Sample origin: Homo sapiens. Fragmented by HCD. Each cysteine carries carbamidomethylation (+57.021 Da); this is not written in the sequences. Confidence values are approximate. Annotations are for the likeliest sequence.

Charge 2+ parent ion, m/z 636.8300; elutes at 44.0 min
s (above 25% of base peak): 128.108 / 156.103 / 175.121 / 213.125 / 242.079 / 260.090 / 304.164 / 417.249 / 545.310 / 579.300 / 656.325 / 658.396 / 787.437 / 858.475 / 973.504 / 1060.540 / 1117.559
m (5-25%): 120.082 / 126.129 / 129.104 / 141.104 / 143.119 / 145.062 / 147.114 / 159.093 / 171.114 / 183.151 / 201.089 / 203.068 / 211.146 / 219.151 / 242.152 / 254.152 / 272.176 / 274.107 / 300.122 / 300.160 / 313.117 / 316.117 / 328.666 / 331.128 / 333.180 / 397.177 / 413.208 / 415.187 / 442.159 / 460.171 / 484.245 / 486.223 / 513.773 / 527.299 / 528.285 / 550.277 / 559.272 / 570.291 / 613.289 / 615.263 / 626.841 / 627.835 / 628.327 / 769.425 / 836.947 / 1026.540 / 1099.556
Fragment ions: y1+ (175.121); y2+ (304.164); y3+ (417.249); y4+ (545.310); y5+ (658.396); y6+ (787.437); y7+ (858.475); y8+ (973.504); y9+ (1060.540); y10+ (1117.559); b1+ (156.103); b2+ (213.125); b3+ (300.160); b4+ (415.187); b5+ (486.223); b6+ (615.263); y4-H2O+ (527.299); y4-NH3+ (528.285); y6-H2O+ (769.425); y10-H2O+ (1099.556); y10-H2O++ (550.277); b4-H2O+ (397.177); a1+ (128.108); int. GS (145.062); int. AE (201.089); int. SD (203.068); int. GSD-H2O (242.079); int. LQ (242.152); int. GSD (260.090); int. SDA (274.107); int. DAE (316.117); int. GSDA (331.128)
Sequence: (+42.01)-LGSDAELQIER - almost certain, 99%
Modifications: acetylation on the N-terminus; Elemental formula: C53H89N15O21; Calculated mass: 1271.6357 Da; Intensity explained: 71%; Cleavages seen: 10 of 10; Species: Homo sapiens; Precursor neutral mass: 1271.645 Da